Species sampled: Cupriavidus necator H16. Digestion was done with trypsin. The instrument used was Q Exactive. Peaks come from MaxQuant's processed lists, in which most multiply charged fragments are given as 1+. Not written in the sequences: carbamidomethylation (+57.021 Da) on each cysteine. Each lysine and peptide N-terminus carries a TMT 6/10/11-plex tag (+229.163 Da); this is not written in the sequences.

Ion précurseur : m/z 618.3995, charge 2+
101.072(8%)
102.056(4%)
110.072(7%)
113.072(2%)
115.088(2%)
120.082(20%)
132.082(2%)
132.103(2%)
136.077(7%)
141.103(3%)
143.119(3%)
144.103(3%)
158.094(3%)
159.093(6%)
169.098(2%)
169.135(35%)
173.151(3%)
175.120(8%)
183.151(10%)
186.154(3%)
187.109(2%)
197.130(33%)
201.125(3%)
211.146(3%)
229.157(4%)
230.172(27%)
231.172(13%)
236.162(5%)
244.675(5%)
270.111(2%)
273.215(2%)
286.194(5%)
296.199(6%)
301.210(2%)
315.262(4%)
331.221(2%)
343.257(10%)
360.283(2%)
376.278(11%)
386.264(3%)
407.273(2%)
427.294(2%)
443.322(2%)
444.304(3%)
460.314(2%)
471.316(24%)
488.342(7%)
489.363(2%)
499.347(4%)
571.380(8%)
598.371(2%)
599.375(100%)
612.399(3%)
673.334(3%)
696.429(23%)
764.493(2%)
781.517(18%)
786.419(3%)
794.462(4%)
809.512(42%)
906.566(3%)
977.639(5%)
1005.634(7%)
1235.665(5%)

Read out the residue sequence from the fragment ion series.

In neutral form, the 2+ precursor at m/z 618.3995 has a mass of 1234.784 Da.

y series, C-terminal end first, starting from the mass of water plus a proton (19.018):
y1 132.103: +113.085 = L/I
y2 231.172: +99.069 = V
y4 427.294: +196.122 = perhaps P + V (order unknown)
What is left from the last y ion to MH+: 808.50 = an unresolved gap

The b series is read from the N-terminus and starts from a proton (1.007):
b1 343.257: +342.250 = L/I with the terminal +229.16
b2 471.316: +128.059 = Q
b3 599.375: +128.059 = Q
b4 696.429: +97.054 = P
b5 809.512: +113.083 = L/I
b6 906.566: +97.054 = P
b7 1005.634: +99.068 = V
Difference between MH+ less water and the last b ion: 212.15 = perhaps L/I + V (order unknown)

It matches LQQPLPVVL, which is 1234.785 Da by calculation. Note that the steps do not separate L from I.

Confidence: 99%
Ions assigned:
ion	m/z
b3	599.375
b5	809.512
int PV-CO	169.135
int PV	197.130
intact tag	230.172
b2	471.316
b4	696.429
a5	781.517
y2	231.172
b1	343.257
int PL-CO	183.151
a3	571.380
imm Q	101.072
b7	1005.634
int PVV	296.199
a7	977.639
a1	315.262
b6	906.566
int PL	211.146
y4	427.294
y1	132.103
a2	443.322